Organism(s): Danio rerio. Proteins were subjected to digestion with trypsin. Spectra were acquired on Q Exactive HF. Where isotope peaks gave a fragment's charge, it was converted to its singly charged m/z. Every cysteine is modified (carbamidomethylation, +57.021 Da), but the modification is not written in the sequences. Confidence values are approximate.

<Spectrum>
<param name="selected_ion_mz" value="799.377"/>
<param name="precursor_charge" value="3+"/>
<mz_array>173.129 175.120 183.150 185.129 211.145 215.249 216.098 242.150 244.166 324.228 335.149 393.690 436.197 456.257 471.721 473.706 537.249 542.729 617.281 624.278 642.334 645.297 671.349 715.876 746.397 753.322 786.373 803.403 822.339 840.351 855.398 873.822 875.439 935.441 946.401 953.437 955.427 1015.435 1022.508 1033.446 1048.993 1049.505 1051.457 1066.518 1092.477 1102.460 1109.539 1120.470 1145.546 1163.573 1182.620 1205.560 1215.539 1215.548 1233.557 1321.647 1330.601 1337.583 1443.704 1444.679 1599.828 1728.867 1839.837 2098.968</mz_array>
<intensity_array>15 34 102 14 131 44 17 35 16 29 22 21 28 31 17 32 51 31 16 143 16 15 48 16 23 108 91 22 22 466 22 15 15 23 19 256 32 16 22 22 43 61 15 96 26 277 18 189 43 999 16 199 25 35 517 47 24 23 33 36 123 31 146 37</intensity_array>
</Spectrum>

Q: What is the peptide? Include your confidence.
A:
  RGLESQDCSSLPLISESTTCR [almost certain, 99%]

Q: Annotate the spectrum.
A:
175.120: y1
183.150: int LP-CO
211.145: int LP
216.098: int SQ
324.228: int LPL
335.149: y2
393.690: b7++
436.197: y3
456.257: b4
473.706: b8++
537.249: y4
617.281: b11++
624.278: y5
671.349: b6
753.322: y6
786.373: b7
822.339: y7-H2O
840.351: y7
946.401: b8
953.437: y8
1015.435: b9-H2O
1033.446: b9
1049.505: y9-NH3
1066.518: y9
1092.477: a10
1102.460: b10-H2O
1120.470: b10
1145.546: y10-H2O
1163.573: y10
1205.560: a11
1215.539: b11-H2O
1233.557: b11
1330.601: b12
1443.704: b13

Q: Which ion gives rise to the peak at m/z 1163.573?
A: What appears at m/z 1163.573 is y10, namely the last 10 residues (PLISESTTCR), charge 1+.